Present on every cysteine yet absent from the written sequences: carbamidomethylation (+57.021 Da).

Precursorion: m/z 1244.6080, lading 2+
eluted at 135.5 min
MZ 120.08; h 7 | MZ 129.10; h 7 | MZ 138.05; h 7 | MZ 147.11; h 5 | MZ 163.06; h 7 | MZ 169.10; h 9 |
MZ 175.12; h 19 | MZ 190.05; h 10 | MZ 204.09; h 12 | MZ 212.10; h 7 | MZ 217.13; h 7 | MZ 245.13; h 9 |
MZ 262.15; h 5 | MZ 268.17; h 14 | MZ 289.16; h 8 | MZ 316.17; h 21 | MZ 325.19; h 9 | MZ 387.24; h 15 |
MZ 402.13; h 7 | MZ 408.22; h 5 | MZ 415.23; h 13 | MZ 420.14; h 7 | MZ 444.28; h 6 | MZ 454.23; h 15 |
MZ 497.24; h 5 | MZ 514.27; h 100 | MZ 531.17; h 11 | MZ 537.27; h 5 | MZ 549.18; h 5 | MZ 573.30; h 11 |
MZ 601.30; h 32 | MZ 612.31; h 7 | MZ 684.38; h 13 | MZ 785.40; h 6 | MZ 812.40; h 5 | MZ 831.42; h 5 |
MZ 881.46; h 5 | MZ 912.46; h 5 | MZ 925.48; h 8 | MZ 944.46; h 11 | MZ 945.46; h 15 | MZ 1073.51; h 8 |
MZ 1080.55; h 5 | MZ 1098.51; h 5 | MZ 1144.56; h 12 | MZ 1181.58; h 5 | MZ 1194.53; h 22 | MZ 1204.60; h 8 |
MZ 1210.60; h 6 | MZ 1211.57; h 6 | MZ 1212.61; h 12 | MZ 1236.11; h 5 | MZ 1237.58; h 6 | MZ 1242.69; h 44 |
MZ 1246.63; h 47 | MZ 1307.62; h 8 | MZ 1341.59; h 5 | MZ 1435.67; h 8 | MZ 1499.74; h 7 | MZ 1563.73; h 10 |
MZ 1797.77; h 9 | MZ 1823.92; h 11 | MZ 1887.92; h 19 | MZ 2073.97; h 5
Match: FPAVGEPNIQQYAQNM[Oxidation]GLPQNR (99%)
Modified residues: oxidation on M16
Chemical formula: C108H166N32O34S
Calculated monoisotopic mass: 2487.1965 Da
Error: +2.0 ppm
Matched intensity: 63%
Backbone bonds with an ion: 16 of 21
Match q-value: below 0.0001
From protein: UDP-N-acetylglucosamine--peptide N-acetylglucosaminyltransferase 110 kDa subunit (OGT, O15294)
Protein positions: 878-899
Protein's organism: Homo sapiens
Observed mass: 2487.201 Da
Order not shown by the fragments: F1-P2, G5-E6, P7-N8, G17-L18, P19-Q20
Assignments: 120.08 imm(F), 169.10 int. PA, 175.12 y1, 212.10 int. PN, 217.13 a2, 245.13 b2, 268.17 int. PAV, 289.16 y2, 316.17 b3, 325.19 int. PNI, 387.24 a4, 415.23 b4, 454.23 int. EPNI, 497.24 y4-NH3, 514.27 y4, 573.30 a6, 601.30 b6, 684.38 y6, 812.40 b8, 831.42 y7, 881.46 y8-CH4SO, 912.46 y16-CH4SO++, 925.48 b9, 944.46 y16++, 945.46 y8, 1073.51 y9, 1080.55 y10-CH4SO, 1144.56 y10, 1212.61 precursor-CH4SO++, 1307.62 y11, 1435.67 y12, 1499.74 y13-CH4SO, 1563.73 y13, 1823.92 y16-CH4SO, 1887.92 y16, 2073.97 y18

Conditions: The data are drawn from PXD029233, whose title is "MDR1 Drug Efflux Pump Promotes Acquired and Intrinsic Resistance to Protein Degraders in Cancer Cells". Species sampled: Homo sapiens. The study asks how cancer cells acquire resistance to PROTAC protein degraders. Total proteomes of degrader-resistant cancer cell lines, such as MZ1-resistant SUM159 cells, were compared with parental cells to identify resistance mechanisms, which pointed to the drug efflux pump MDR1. Conditions of this sample: strain: SUM159; material: cancer cells; resistance: MZ1-resistant; extract: total proteome. Proteolysis was carried out with trypsin. Peptides were fragmented with HCD.